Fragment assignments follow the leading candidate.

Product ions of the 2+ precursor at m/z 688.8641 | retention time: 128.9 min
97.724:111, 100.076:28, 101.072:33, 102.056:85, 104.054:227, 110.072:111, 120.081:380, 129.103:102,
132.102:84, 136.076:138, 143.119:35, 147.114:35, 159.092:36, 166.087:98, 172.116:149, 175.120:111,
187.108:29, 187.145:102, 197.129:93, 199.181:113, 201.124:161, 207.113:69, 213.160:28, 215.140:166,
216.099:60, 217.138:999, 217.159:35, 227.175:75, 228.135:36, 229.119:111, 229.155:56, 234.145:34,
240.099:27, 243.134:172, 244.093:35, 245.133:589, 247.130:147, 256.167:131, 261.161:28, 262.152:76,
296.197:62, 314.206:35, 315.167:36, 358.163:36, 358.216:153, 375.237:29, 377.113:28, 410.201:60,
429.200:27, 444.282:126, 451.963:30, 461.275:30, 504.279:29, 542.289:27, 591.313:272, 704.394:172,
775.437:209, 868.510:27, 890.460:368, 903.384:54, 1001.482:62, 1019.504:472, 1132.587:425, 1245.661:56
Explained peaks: 175.120 (y1); 262.152 (y2); 375.237 (y3); 504.279 (y4); 591.313 (y5); 704.394 (y6); 775.437 (y7); 890.460 (y8); 1019.504 (y9); 1132.587 (y10); 245.133 (b2); 358.216 (b3); 217.138 (a2); 199.181 (internal LL-CO); 201.124 (internal LS); 215.140 (internal LE-CO); 227.175 (internal LL); 243.134 (internal LE); 358.163 (internal LED); 429.200 (internal LEDA); 102.056 (immonium E); 104.054 (immonium M)
Peptide: MLLEDALSELSR
Confidence: 0.99
Modified residues: none | Molecular formula: C58H101N15O21S | Calculated mass: 1375.7017 Da | Precursor mass error: +8.7 ppm | Share of listed intensity explained: 62% | Bond coverage: 10 of 11 | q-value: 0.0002 | Protein match: Death domain-containing protein (NEMVEDRAFT_v1g239513, A7RN40) | Protein positions: 1157-1168 | Taxon: Nematostella vectensis | Precursor neutral mass: 1375.714 Da

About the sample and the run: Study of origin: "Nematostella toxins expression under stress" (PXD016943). Species: Nematostella vectensis. The enzyme used for digestion was trypsin. Run on Q Exactive, fragmented with HCD.